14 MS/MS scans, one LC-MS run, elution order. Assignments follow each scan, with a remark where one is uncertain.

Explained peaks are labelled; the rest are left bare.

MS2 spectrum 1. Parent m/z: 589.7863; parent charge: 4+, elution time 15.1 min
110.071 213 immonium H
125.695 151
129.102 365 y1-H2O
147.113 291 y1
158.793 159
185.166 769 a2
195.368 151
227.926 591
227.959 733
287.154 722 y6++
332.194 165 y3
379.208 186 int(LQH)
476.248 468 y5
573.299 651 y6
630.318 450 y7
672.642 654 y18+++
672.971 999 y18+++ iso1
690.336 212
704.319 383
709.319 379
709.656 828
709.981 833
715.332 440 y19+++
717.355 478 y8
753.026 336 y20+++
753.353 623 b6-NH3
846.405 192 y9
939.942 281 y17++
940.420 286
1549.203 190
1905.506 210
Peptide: VLQHYQ[Deamidated]DRDKPEESGPGSGQK (0.65); else VLQ[Deamidated]HYQDRDKPEESGPGSGQK (0.20)
Localization is not certain.
Protein match: Mitochondrial carrier homolog 2 (Mtch2, G5BPB4)
Protein positions: 91-111
Taxon: Heterocephalus glaber

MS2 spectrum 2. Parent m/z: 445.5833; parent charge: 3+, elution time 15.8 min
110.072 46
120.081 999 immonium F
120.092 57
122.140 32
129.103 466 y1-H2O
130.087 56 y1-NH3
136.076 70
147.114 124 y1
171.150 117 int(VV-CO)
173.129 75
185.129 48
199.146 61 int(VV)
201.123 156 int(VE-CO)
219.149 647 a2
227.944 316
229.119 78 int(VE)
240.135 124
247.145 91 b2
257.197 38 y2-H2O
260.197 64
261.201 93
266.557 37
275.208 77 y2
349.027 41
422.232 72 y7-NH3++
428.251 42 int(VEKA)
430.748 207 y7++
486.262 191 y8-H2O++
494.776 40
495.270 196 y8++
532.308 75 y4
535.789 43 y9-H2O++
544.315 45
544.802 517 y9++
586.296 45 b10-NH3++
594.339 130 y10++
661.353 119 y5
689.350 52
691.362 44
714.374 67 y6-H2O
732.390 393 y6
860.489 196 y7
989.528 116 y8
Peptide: FVVEKAEQ[Deamidated]QKK (0.50); else FVVEKAEQQ[Deamidated]KK (0.45)
Localization is not certain.

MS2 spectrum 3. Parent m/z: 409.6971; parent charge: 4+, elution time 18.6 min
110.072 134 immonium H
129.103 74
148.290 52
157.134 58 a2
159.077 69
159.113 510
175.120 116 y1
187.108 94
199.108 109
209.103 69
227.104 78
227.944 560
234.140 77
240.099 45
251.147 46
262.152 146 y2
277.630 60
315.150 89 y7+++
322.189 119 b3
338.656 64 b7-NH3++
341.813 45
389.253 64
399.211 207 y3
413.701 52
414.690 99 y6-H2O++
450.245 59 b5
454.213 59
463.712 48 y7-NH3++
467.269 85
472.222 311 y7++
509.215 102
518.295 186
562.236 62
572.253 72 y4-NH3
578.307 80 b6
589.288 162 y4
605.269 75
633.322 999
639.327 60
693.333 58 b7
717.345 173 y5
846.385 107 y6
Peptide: AIHAGQDPEQW[Trp->Kynurenin]HSR (0.90)
Formula: C69H102N24O23
Calculated monoisotopic mass: 1634.7550 Da

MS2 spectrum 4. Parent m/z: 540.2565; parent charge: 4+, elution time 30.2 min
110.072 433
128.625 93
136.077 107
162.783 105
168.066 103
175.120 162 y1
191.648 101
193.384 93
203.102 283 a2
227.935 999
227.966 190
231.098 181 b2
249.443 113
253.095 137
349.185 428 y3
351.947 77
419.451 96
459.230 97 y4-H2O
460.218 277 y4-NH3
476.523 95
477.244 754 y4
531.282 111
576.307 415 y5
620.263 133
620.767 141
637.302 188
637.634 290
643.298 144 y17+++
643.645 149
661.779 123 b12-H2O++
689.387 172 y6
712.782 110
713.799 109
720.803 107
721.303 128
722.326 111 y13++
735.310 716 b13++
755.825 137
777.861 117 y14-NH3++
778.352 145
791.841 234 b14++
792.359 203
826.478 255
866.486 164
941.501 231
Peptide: TEELNKEVASNSELVQSSR + a potassium ion in place of a proton (+37.956 Da) (site open) (0.40)

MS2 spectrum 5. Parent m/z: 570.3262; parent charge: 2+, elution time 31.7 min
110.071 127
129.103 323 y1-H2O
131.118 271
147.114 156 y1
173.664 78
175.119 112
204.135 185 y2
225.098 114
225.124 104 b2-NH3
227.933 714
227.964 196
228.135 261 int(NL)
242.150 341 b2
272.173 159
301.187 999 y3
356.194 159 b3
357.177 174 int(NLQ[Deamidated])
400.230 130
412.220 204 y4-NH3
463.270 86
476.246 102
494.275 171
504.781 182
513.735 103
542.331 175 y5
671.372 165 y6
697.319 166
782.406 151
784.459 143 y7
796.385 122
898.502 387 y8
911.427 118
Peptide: LQNLQ[Deamidated]LQPGK (0.98)
Formula: C50H86N14O16
Calculated monoisotopic mass: 1138.6346 Da

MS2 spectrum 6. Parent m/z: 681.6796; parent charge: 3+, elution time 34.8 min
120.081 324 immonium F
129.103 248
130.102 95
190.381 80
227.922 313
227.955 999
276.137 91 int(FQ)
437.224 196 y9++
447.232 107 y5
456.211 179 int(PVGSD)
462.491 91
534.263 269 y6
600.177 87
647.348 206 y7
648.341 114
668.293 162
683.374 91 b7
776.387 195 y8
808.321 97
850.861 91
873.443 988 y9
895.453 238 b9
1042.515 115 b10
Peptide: VKPVGSDPDFQPELSGAGSR (0.90)
Formula: C88H139N25O31
Calculated monoisotopic mass: 2042.0069 Da
Cleavage: one end was not made by the enzyme

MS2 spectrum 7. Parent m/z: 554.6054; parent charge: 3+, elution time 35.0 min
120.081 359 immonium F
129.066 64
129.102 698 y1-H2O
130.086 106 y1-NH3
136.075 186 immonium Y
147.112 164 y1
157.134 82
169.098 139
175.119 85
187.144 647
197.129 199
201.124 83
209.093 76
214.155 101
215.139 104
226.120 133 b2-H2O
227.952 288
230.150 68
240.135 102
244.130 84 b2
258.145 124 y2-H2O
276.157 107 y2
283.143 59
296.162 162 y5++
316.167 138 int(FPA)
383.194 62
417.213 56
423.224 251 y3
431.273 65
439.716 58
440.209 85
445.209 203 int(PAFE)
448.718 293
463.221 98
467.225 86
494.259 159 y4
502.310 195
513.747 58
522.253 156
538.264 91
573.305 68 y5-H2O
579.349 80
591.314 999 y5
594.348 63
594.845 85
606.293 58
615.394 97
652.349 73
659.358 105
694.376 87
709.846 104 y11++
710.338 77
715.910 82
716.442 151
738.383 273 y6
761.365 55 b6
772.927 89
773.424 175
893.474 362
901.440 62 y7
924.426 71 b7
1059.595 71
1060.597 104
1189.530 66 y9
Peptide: DKTKNC[Propionamide]YFPAFEK (0.70)

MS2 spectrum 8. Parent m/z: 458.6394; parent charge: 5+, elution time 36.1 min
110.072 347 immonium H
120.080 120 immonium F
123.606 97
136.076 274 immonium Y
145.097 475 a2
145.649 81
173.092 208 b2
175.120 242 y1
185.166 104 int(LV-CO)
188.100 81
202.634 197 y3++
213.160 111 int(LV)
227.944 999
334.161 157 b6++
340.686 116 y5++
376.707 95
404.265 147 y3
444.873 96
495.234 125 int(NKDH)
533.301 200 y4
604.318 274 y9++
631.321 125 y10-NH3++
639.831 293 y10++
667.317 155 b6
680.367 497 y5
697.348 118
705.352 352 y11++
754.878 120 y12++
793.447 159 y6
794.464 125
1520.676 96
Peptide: TANKDHLVMAYNHLFETKR via the M+1 peak (0.99)
Formula: C101H158N30O29S
Calculated monoisotopic mass: 2287.1532 Da
Protein match: peptidylprolyl isomerase (Fkbp3, A0AAX6TET3)
Protein positions: 66-84
Taxon: Heterocephalus glaber

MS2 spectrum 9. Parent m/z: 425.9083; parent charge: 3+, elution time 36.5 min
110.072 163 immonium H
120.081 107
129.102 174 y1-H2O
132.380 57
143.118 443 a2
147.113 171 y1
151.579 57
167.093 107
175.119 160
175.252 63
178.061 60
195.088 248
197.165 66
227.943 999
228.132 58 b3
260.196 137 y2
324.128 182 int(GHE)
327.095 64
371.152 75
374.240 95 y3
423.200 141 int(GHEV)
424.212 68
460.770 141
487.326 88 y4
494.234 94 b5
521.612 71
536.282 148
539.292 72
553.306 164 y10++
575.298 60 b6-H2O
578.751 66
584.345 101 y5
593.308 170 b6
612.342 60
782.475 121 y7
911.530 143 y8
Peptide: GIGHEVVN[Ammonia-loss]INLK (0.75)

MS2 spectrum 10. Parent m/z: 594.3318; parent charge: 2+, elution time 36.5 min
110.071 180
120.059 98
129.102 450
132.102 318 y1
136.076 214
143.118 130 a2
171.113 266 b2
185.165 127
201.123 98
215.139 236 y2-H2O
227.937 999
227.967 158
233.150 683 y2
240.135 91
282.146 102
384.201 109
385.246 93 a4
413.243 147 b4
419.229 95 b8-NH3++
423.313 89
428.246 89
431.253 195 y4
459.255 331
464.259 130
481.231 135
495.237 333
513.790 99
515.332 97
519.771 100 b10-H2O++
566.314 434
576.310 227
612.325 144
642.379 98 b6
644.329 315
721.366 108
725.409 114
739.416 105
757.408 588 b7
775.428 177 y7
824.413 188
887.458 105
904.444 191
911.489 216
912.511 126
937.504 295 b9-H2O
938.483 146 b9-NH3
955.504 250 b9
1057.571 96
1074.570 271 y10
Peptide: LGIEKTDPTTL (0.99)
Formula: C52H90N12O19
Calculated monoisotopic mass: 1186.6445 Da
Cleavage: one end was not made by the enzyme

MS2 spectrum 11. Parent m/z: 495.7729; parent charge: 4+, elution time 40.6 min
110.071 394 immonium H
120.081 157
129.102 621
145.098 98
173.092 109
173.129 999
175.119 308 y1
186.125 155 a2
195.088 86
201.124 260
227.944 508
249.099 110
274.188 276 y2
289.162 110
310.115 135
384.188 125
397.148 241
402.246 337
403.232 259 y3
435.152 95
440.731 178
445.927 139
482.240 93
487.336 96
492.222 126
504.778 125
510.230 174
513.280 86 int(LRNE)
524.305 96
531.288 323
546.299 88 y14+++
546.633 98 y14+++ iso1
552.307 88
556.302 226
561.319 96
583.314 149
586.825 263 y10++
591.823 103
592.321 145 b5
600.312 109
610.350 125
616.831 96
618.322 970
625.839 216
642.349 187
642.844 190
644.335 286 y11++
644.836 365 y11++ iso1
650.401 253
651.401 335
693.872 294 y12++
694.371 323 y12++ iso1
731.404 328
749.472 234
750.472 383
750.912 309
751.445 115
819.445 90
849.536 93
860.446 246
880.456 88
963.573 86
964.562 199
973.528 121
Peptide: NVQHIVDSLRNEGIEVR via the M+2 peak (0.70)

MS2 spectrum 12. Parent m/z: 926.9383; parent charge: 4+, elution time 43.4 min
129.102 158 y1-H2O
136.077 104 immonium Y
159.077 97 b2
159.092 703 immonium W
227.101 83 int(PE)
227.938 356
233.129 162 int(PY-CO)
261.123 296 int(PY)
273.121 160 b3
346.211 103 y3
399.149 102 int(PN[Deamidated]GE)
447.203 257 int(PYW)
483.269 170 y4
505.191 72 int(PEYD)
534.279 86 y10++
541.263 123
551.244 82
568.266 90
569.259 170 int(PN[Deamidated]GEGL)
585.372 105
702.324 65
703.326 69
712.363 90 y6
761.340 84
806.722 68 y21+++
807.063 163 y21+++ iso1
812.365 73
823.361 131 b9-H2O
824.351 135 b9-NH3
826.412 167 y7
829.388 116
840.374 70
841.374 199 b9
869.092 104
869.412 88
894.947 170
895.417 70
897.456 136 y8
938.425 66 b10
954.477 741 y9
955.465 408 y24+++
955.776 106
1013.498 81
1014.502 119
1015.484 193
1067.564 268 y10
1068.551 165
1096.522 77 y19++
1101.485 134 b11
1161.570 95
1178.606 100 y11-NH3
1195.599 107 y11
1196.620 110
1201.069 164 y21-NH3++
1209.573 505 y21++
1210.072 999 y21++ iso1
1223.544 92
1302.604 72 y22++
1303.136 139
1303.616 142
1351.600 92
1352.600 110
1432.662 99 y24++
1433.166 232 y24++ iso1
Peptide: TGNPN[Deamidated]GEGLPYWPEYDQKEGYLQIGANTQHAQK (0.85)
Formula: C164H238N44O55
Calculated monoisotopic mass: 3703.7179 Da

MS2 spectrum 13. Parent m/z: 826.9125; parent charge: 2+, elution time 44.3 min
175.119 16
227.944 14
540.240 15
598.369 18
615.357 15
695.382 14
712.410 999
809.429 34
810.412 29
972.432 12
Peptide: no reliable match

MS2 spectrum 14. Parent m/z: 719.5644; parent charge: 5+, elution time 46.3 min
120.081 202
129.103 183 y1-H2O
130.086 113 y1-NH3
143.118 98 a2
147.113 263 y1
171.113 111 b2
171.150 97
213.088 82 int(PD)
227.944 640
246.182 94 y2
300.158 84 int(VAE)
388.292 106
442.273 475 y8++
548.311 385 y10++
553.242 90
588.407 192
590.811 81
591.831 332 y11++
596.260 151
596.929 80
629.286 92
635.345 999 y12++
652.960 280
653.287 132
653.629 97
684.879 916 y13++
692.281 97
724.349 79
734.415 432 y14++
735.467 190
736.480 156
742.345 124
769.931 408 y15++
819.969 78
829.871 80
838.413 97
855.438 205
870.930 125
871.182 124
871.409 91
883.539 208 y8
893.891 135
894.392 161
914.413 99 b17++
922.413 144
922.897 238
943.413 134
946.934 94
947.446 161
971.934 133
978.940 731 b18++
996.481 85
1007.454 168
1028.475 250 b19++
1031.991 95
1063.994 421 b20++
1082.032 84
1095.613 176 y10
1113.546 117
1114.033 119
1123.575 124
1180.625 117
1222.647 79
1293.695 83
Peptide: IGPSEVENVLM[Oxidation]EHPAVAEVAVVSSPDPVRGEVVK with a calcium ion in place of two protons (+37.947 Da) (unlocalised) (0.35)

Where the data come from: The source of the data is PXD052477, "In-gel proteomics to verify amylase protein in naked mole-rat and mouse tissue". The study covers Mus musculus and Heterocephalus glaber. Proteins were proteolysed with trypsin. These are HCD spectra acquired on Orbitrap Exploris 480.